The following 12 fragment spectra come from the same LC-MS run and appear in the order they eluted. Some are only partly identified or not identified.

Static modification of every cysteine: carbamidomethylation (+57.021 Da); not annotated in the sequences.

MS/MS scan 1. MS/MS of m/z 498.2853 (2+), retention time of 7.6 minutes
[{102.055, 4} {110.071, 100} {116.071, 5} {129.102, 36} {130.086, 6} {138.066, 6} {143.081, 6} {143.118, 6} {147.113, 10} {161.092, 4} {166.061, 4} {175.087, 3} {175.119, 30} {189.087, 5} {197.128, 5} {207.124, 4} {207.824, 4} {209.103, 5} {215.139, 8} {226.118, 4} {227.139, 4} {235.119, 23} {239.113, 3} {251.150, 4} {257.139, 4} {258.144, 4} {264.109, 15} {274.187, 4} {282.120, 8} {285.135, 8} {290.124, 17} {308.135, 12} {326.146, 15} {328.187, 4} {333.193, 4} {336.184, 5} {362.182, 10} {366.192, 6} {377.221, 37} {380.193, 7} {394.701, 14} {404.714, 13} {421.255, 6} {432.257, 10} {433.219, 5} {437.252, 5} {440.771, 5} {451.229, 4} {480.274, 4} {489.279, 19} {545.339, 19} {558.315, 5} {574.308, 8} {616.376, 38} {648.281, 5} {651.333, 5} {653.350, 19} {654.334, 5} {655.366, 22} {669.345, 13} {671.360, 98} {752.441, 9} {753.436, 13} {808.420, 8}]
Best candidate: ELHAIKER, 75%
Identified fragments: 110.071 (H immonium), 616.376 (y5), 377.221 (y6(2+)), 175.119 (y1), 489.279 (parent-H2O(2+)), 545.339 (y4), 753.436 (y6), 362.182 (b3-H2O), 432.257 (y3), 215.139 (a2), 380.193 (b3), 433.219 (b4-H2O), 226.118 (b4(2+)), 451.229 (b4), 102.055 (a1)

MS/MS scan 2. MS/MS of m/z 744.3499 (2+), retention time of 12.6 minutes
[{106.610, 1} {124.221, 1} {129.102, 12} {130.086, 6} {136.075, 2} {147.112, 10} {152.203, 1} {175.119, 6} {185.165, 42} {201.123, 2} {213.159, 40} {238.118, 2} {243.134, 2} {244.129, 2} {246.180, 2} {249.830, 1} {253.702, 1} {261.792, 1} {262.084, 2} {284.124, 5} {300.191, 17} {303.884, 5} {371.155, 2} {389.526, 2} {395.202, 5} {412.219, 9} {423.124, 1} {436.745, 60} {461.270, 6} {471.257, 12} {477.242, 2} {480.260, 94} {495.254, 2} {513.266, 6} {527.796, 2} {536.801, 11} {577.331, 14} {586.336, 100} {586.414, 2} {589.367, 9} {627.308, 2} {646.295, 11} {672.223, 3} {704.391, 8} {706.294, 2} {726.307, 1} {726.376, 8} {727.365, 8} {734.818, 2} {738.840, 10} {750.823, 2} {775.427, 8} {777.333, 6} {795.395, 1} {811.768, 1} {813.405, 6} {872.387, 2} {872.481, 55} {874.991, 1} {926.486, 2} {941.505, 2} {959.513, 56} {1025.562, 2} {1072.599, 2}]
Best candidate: unidentified

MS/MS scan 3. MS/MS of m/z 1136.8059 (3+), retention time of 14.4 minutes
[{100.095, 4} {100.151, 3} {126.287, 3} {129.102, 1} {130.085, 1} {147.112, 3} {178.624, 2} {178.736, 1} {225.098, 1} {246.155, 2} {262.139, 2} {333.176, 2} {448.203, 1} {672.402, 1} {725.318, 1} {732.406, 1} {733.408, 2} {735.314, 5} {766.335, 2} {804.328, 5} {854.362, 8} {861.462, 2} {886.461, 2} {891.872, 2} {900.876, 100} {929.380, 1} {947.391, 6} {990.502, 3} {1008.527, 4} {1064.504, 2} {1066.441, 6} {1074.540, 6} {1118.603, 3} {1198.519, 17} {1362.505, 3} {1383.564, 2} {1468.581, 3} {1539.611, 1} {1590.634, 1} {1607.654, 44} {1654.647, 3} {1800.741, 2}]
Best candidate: not identified

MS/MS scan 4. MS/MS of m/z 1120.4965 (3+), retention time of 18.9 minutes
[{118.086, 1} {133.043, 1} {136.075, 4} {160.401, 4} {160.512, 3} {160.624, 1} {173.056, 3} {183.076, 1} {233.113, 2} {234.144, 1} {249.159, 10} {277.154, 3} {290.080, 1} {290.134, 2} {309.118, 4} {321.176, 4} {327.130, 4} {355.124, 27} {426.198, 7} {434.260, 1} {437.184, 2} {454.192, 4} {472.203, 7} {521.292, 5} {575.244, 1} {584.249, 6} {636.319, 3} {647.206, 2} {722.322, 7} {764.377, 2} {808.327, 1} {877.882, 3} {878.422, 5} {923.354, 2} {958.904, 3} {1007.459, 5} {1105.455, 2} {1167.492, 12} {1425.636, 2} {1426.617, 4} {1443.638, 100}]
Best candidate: unidentified

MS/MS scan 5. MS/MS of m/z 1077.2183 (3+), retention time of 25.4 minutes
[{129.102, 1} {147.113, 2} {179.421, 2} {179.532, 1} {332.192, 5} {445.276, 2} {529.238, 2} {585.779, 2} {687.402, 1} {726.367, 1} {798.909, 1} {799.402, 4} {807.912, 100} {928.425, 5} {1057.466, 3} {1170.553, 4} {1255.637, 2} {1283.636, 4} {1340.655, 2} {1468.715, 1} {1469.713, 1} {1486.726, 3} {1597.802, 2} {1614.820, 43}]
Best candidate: unknown

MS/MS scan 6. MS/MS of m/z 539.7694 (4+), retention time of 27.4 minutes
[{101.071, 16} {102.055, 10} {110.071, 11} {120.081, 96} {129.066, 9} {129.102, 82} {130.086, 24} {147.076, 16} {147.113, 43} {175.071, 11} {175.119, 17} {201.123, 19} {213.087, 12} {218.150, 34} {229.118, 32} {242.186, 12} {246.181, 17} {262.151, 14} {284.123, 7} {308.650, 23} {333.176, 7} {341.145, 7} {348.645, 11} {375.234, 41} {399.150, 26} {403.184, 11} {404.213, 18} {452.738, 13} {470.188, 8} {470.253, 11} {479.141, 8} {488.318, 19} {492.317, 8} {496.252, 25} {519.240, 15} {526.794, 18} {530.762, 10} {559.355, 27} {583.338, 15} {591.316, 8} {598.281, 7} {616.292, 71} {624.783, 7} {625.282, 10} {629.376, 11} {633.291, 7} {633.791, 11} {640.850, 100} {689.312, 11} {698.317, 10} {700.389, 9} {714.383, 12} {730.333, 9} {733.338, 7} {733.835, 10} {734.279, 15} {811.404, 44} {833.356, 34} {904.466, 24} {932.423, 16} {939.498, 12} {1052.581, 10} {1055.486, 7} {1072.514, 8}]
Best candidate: no confident match
Several fragments fit a peptide of similar m/z: VELKGTVRPANDFNPDADAK [z=4] - 147.113 (y1), 218.150 (y2), 229.118 (b2), 333.176 (y3), 404.213 (y4), 519.240 (y5), 616.292 (y6), 730.333 (y7)

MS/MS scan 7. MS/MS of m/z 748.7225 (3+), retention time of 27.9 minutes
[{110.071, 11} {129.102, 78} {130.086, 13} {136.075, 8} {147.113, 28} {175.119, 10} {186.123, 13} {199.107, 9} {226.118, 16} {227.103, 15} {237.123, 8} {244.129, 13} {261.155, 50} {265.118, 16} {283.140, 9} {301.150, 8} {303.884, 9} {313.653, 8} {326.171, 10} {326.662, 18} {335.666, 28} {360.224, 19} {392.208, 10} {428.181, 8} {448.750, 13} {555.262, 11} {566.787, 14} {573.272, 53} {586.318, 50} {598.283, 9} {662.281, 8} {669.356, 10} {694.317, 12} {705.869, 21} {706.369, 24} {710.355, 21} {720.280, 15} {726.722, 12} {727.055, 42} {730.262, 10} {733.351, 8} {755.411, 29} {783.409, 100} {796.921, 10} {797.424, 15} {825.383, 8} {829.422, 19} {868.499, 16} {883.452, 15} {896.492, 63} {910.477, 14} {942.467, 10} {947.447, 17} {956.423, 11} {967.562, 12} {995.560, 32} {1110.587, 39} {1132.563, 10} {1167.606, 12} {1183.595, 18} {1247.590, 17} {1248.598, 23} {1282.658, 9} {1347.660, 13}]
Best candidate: unknown

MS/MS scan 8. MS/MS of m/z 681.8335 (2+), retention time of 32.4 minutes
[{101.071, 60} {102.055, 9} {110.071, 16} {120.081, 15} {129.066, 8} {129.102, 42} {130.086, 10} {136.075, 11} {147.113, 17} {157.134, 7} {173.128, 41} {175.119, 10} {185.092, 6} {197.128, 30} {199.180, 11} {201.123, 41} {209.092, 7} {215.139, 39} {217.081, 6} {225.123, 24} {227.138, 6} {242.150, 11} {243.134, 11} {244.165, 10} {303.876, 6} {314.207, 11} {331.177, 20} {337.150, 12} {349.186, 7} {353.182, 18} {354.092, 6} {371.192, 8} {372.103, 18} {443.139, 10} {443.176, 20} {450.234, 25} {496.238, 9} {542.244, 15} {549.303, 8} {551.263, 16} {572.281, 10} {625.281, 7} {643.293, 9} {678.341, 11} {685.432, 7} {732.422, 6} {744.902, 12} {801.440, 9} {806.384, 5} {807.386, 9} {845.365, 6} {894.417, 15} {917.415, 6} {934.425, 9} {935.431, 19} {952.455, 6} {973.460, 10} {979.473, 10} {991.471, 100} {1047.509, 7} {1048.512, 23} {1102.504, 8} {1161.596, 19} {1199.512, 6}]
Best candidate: no confident match

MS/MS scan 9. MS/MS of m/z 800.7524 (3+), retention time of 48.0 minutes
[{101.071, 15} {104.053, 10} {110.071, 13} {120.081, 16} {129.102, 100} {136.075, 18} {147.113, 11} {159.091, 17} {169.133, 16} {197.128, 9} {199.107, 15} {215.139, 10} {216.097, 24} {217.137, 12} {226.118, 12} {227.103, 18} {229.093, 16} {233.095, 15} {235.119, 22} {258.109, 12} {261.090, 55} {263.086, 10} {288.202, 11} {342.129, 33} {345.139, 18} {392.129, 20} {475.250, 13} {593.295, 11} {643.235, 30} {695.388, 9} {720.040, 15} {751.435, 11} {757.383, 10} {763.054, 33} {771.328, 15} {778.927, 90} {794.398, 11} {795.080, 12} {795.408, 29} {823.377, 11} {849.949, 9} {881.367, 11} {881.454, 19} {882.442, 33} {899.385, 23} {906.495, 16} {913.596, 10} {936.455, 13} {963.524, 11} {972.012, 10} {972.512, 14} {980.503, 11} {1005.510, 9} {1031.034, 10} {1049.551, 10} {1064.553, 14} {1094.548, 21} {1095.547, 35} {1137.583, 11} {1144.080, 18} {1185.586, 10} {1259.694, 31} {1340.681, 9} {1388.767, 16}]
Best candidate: no peptide assigned

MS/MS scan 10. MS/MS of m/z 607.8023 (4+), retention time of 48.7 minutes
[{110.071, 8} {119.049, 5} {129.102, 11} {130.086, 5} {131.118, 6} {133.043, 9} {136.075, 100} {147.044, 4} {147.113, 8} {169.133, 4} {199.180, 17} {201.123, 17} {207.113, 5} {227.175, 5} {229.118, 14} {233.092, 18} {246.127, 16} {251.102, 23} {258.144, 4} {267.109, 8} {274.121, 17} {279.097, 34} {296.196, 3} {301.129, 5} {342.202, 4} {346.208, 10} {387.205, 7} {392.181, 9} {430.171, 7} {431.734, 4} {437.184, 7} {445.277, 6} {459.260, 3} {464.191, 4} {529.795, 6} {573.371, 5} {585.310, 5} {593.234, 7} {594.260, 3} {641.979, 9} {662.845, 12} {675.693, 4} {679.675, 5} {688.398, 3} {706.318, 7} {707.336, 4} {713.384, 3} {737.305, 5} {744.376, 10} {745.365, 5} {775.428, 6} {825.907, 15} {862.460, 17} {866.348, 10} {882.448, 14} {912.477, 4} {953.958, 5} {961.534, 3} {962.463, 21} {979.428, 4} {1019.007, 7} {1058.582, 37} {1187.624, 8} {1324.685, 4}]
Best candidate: unidentified

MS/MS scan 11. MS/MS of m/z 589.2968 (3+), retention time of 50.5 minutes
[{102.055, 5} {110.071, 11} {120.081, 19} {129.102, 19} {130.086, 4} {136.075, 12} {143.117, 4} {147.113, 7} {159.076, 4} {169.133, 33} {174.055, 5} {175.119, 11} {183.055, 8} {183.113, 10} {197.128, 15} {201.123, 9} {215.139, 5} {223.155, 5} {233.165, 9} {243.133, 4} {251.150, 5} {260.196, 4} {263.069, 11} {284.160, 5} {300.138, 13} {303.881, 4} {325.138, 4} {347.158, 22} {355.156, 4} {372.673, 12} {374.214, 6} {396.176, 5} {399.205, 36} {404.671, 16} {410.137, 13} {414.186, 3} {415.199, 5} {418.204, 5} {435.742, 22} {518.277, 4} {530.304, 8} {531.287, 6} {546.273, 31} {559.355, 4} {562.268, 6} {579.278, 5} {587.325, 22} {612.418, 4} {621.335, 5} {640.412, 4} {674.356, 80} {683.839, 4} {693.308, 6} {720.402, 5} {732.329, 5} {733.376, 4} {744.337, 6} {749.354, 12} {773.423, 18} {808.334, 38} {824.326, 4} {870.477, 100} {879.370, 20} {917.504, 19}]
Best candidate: none found

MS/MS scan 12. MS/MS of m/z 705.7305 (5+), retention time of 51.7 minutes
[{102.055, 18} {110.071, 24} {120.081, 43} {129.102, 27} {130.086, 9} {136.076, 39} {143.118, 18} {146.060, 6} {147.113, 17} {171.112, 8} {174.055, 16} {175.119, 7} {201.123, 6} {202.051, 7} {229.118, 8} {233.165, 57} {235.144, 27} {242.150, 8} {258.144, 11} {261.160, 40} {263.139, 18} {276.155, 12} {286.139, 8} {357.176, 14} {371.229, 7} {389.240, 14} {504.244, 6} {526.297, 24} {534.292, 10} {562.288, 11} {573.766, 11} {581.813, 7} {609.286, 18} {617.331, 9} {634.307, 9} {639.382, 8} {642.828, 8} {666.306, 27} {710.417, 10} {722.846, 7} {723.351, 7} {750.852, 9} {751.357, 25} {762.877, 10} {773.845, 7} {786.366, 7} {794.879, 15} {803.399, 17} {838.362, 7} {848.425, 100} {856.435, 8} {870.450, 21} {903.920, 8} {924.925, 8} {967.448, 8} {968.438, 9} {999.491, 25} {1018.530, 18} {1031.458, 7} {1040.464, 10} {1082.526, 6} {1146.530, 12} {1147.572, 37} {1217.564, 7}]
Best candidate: not identified

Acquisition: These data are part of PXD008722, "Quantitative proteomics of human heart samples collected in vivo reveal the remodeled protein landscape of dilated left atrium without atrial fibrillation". The sample was obtained from Homo sapiens. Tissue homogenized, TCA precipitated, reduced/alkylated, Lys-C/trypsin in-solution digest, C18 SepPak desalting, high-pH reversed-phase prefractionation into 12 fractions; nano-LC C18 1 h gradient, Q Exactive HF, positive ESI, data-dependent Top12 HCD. The sample: material: right atrium biopsy; clinical group: mitral valve regurgitation; fraction: 4. Protein cleavage by trypsin. Fragment ions were generated by HCD.